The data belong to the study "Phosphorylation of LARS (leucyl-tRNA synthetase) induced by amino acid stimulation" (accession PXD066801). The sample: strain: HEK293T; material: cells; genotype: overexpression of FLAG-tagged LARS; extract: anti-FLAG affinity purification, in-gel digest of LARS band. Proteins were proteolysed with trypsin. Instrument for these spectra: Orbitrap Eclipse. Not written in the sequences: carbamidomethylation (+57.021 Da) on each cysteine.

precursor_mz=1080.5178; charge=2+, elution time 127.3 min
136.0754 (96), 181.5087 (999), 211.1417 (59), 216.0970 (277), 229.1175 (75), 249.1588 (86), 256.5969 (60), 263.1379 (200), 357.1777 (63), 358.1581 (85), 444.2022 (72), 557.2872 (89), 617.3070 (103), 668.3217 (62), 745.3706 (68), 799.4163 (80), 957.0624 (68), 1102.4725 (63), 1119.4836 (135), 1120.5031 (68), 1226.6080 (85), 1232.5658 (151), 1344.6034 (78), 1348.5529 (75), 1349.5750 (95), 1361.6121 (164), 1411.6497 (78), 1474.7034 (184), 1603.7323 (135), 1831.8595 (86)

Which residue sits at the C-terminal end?
Tyrosine, symbol Y.

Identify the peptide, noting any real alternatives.
#1 SQLDLELEIENMGAHLNAY (confidence 99%)

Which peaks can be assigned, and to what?
Imm-Y	136.0754
b2	216.0970
int. LD	229.1175
int. QLD	357.1777
int. DLE	358.1581
b4	444.2022
b5	557.2872
y5	617.3070
b6-H2O	668.3217
y7	745.3706
b7	799.4163
y10-NH3	1102.4725
y10	1119.4836
y11	1232.5658
y12-NH3	1344.6034
y12	1361.6121
y13	1474.7034
y14	1603.7323
y16	1831.8595

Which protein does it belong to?
Mitochondrial-processing peptidase subunit beta (PMPCB, O75439), residues 115 to 133.

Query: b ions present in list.
b2, b4, b5 and b7.

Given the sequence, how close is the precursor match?
Theoretical m/z = 1080.5175, thus error = +0.3 ppm.

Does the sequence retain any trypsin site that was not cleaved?
No.